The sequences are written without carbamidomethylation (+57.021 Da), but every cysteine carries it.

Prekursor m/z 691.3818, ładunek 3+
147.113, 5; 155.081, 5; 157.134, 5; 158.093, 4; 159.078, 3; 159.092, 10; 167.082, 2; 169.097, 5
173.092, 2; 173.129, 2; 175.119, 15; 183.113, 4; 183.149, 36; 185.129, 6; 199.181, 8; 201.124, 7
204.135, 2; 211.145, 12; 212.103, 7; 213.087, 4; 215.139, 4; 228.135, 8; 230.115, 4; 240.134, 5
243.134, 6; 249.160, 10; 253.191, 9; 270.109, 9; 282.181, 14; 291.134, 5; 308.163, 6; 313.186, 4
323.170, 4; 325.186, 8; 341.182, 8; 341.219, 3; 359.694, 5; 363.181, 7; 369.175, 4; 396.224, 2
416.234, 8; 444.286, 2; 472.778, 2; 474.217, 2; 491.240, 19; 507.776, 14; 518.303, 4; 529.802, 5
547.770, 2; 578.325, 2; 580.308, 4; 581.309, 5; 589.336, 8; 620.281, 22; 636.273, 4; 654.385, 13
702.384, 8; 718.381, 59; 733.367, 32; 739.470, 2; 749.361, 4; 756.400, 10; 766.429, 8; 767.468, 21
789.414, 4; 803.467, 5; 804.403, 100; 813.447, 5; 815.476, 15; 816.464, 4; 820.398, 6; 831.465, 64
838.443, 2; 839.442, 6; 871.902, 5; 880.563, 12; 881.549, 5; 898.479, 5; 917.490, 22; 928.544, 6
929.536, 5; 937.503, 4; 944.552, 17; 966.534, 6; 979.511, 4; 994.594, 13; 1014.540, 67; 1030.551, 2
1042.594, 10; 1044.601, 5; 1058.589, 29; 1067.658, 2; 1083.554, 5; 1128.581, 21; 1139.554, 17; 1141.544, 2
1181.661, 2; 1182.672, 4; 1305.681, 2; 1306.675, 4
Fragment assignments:
m/z 175.119: y1
m/z 363.181: y3
m/z 491.240: y4
m/z 620.281: y5
m/z 733.367: y6
m/z 804.403: y7
m/z 917.490: y8
m/z 1014.540: y9
m/z 507.776: y9²⁺
m/z 1128.581: y10
m/z 518.303: b4
m/z 589.336: b5
m/z 718.381: b6
m/z 359.694: b6²⁺
m/z 831.465: b7
m/z 416.234: b7²⁺
m/z 944.552: b8
m/z 472.778: b8²⁺
m/z 1058.589: b9
m/z 529.802: b9²⁺
m/z 578.325: b10²⁺
m/z 158.093: y1-NH3
m/z 474.217: y4-NH3
m/z 253.191: b2-NH3
m/z 654.385: b6-CH4SO
m/z 767.468: b7-CH4SO
m/z 813.447: b7-H2O
m/z 994.594: b9-CH4SO
m/z 803.467: a7
m/z 155.081: int TA-H2O
m/z 157.134: int IA-CO
m/z 173.092: int TA
m/z 183.149: int PI-CO
m/z 185.129: int IA
m/z 211.145: int PI
m/z 212.103: int NP
m/z 215.139: int EL-CO
m/z 228.135: int IN
m/z 243.134: int EL
m/z 282.181: int PIA
m/z 325.186: int INP
m/z 341.219: int LIN
m/z 396.224: int NPIA
Candidate: IK[Dimethyl]M[Oxidation]TAELINPIAIEQGMR, probable, 85%
Modifications: dimethylation on K2 and oxidation on M3
Theoretical neutral mass: 2071.1170 Da
Precursor error: +3.2 ppm
Matched intensity: 70%
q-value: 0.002

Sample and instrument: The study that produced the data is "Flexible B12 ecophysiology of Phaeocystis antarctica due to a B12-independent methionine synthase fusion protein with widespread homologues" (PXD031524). Organism of origin: Phaeocystis antarctica. Cleaved with trypsin. The measurements were made on Q Exactive.